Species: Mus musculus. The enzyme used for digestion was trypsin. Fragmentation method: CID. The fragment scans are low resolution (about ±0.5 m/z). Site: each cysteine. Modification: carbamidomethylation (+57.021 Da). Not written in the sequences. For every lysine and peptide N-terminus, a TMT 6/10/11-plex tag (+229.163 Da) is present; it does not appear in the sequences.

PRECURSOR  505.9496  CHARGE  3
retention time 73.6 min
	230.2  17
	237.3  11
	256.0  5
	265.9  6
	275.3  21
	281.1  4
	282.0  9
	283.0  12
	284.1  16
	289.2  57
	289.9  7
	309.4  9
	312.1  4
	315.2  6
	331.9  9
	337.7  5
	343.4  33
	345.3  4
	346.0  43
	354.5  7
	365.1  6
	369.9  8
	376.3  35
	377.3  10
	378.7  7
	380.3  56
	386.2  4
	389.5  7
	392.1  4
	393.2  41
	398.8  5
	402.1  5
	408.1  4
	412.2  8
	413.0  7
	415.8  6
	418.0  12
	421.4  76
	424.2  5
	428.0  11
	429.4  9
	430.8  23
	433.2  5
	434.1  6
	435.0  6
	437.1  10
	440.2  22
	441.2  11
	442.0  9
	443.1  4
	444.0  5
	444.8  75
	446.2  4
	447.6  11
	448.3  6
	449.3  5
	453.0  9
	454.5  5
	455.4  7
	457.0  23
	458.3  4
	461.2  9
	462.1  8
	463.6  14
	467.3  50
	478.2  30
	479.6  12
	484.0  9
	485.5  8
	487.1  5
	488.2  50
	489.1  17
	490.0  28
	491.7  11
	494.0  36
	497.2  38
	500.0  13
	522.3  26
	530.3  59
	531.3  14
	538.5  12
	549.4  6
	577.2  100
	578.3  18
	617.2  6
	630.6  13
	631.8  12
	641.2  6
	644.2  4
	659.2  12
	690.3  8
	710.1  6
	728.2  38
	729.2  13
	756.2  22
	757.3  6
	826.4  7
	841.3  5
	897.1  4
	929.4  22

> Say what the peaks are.
y1 +K = 376.3, y2++ +P = 237.3, y3 +G = 530.3, y5 +S(ph)E = 826.4, b2 +IP = 440.2, b3 +H = 577.2, b3++ = 289.2, b4++ +L = 346.0, b5++ +S(ph) = 429.4, b6++ +E = 494.0, y6-H3PO4++ = 421.4, b5-H3PO4++ = 380.3, b6-H3PO4++ = 444.8, a1 = 315.2, a2 = 412.2, a3 = 549.4, b7++ or b8-H3PO4++ = 522.3, prec-H2O+++ = 500.0, y1 iso1 = 377.3, y3 iso1 = 531.3, b3 iso1 = 578.3

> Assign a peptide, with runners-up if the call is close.
IPHLS(ph)EGPK - high, 99%